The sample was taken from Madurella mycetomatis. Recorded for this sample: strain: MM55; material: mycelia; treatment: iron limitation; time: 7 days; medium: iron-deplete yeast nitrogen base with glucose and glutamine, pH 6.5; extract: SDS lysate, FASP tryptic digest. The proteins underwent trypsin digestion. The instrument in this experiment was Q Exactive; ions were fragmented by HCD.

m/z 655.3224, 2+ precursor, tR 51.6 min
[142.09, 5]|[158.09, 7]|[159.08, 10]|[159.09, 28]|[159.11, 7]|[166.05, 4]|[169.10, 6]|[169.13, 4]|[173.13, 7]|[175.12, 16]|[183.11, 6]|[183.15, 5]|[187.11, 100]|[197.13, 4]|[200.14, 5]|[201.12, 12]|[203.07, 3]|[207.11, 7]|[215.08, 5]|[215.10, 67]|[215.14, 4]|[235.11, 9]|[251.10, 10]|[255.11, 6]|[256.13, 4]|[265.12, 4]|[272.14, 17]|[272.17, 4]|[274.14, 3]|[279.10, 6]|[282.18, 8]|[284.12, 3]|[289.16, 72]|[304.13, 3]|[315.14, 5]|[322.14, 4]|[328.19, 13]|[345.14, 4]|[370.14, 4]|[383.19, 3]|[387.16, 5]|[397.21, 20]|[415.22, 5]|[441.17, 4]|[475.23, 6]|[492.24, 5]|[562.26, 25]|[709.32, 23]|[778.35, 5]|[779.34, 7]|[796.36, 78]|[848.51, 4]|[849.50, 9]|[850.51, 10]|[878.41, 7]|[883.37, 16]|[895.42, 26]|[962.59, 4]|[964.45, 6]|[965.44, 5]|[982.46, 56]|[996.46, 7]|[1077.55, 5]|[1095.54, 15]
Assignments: 175.12 [y1] | 289.16 [y2] | 475.23 [y4] | 562.26 [y5] | 709.32 [y6] | 796.36 [y7] | 895.42 [y8] | 982.46 [y9] | 1095.54 [y10] | 215.10 [b2] | 328.19 [b3] | 415.22 [b4] | 158.09 [y1-17] | 272.14 [y2-17] | 387.16 [y3-17] | 778.35 [y7-18] | 779.34 [y7-17] | 964.45 [y9-18] | 965.44 [y9-17] | 397.21 [b4-18] | 187.11 [a2] | 159.08 [internal-SA] | 173.13 [internal-LS-28] | 183.11 [internal-LS-18] | 201.12 [internal-LS] | 207.11 [internal-SF-28] | 235.11 [internal-SF] | 256.13 [internal-SVS-18] | 274.14 [internal-SVS] | 304.13 [internal-SFS-18] | 322.14 [internal-SFS]
Potential peptides:
#1 DVLSVSFSADNR [0.99]
Molecular formula: C55H88N16O21
Monoisotopic mass: 1308.6310 Da
Error: -0.6 ppm
Intensity explained: 75%
Bonds covered: 9 of 11
Protein match: Guanine nucleotide-binding protein subunit beta-like protein (MMYC01_202663, A0A175WCS6)
Organism: Madurella mycetomatis